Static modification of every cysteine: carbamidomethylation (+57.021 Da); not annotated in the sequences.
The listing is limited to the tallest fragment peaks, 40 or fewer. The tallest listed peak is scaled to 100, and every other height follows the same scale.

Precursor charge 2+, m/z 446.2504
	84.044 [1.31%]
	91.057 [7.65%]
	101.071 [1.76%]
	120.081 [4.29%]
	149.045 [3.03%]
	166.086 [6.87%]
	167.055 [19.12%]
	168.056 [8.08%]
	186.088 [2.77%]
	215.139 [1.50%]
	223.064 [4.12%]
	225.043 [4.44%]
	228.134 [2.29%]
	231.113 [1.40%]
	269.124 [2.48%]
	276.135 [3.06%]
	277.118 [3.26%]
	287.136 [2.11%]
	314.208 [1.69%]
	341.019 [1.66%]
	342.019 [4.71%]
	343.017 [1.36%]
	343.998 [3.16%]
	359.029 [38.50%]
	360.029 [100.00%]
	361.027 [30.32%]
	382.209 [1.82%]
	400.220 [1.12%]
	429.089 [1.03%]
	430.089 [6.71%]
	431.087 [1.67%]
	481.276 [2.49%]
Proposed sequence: GQTLVVQF
Estimated probability: 0.65
Peak assignments: 166.086 [y1+], 120.081 [immonium F], 277.118 [y2-NH3+], 276.135 [y2-H2O+], 186.088 [b2+], 481.276 [b5-H2O+], 269.124 [b3-H2O+], 287.136 [b3+], 382.209 [b4-H2O+], 101.071 [immonium Q], 84.044 [immonium Q-NH3], 400.220 [b4+]

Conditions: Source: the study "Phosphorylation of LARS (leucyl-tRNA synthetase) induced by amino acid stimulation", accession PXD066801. organism=Homo sapiens. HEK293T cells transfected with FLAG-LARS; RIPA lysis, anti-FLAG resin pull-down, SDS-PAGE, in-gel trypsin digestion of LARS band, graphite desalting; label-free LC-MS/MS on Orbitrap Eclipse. Sample details: strain: HEK293T; material: cells; genotype: overexpression of FLAG-tagged LARS; extract: anti-FLAG affinity purification, in-gel digest of LARS band. The peptides come from proteins digested with trypsin. The experiment used Orbitrap Eclipse as its mass spectrometer.